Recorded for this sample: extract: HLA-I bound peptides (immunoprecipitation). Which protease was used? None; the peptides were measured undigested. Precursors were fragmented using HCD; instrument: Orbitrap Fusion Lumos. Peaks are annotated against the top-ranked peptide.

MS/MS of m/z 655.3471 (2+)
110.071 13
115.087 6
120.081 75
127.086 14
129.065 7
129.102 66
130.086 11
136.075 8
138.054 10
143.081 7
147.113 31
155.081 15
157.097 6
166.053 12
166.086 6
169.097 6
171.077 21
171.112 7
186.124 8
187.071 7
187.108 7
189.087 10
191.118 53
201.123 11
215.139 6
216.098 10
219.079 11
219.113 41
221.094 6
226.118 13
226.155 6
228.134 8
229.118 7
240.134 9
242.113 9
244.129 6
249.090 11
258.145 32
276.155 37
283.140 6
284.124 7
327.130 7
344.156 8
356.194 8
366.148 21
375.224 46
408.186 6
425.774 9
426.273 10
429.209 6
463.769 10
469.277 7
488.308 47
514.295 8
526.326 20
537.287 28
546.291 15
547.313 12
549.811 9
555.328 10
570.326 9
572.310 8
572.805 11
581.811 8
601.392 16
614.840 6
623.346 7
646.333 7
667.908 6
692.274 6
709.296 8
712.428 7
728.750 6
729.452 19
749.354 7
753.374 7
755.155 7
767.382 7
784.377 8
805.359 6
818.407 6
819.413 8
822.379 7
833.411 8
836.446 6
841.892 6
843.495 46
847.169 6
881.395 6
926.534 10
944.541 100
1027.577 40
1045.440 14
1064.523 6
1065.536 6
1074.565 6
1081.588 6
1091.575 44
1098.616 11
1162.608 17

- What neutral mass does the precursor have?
  1308.680 Da, from (m/z − 1.00728) × 2.

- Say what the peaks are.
  m/z 120.081: Imm-F
m/z 129.102: y1-18
m/z 130.086: y1-17
m/z 147.113: y1
m/z 191.118: a2
m/z 201.123: internal VE-28
m/z 216.098: internal TN
m/z 219.079: internal AM(+15.99)
m/z 219.113: b2
m/z 221.094: internal M(+15.99)T-28
m/z 229.118: internal VE
m/z 249.090: internal M(+15.99)T
m/z 258.145: y2-18
m/z 276.155: y2
m/z 344.156: internal TNQ
m/z 356.194: internal NQI
m/z 366.148: b3
m/z 375.224: y3
m/z 463.769: y8-18^2+
m/z 469.277: internal NQIL
m/z 488.308: y4
m/z 514.295: y9-64^2+
m/z 537.287: y9-18^2+
m/z 546.291: y9^2+
m/z 549.811: y10-64^2+
m/z 572.805: y10-18^2+
m/z 581.811: y10^2+
m/z 601.392: y5
m/z 623.346: precursor-64^2+
m/z 646.333: precursor-18^2+
m/z 692.274: b6-17
m/z 709.296: b6
m/z 712.428: y6-17
m/z 729.452: y6
m/z 805.359: b7-17
m/z 822.379: b7
m/z 843.495: y7
m/z 926.534: y8-18
m/z 944.541: y8
m/z 1027.577: y9-64
m/z 1091.575: y9
m/z 1098.616: y10-64
m/z 1162.608: y10

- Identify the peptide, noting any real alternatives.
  {"FAM(+15.99)TNQILVEK": "99%"}

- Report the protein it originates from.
  Carbamoyl-phosphate synthase [ammonia], mitochondrial (CPS1, P31327), residues 614 to 624.

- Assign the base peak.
  The peak at m/z 944.541 is assigned to y8, which represents the last 8 residues (TNQILVEK), charge 1+.